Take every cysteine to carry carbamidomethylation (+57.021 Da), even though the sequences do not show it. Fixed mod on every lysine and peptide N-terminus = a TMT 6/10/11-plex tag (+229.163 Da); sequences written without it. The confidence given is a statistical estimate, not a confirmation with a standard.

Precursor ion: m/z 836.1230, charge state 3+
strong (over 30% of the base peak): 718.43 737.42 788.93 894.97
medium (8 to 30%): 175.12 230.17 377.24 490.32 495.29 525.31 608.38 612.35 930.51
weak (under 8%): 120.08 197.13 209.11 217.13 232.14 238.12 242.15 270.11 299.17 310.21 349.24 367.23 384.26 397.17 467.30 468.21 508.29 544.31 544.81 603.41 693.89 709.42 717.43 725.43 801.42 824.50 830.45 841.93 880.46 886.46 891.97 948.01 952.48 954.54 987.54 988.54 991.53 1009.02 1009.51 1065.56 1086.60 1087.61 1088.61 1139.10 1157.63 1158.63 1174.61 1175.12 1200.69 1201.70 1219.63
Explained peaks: {"imm. F": 120.08, "y1": 175.12, "internal-PV": 197.13, "whole tag": 230.17, "y2": 232.14, "internal-IQ": 242.15, "internal-PDG": 270.11, "internal-IQG": 299.17, "a1": 349.24, "b1": 377.24, "b2": 490.32, "y5-NH3": 508.29, "y5": 525.31, "b3": 603.41, "y6": 612.35, "b4": 718.43, "y7": 725.43, "y15++": 788.93, "y8": 824.50, "prec-NH3+++": 830.45, "y17-NH3++": 886.46, "y17++": 894.97, "b6": 930.51, "y18++": 952.48, "b7": 987.54, "y19++": 1009.02, "y20++": 1065.56, "b8": 1086.60, "b8 isotope": 1087.61, "b8 2nd isotope": 1088.61}
Candidates: {"FLIDPDGVIQGFEVLSPPVGR with a sodium ion in place of a proton (+21.982 Da); the site is not settled": 0.90}
Protein match: Alkyl hydroperoxide reductase C (DQK91_16965, A0A6P1ZCI2)
Protein positions: 165-185

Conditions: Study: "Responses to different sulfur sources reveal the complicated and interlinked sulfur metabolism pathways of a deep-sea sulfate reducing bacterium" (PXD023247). Source organism: Oceanidesulfovibrio marinus. Experimental condition: run type: fraction series; strain: CS1; material: cells. Digest: trypsin. Fragment spectra were generated by HCD and measured on Q Exactive Plus.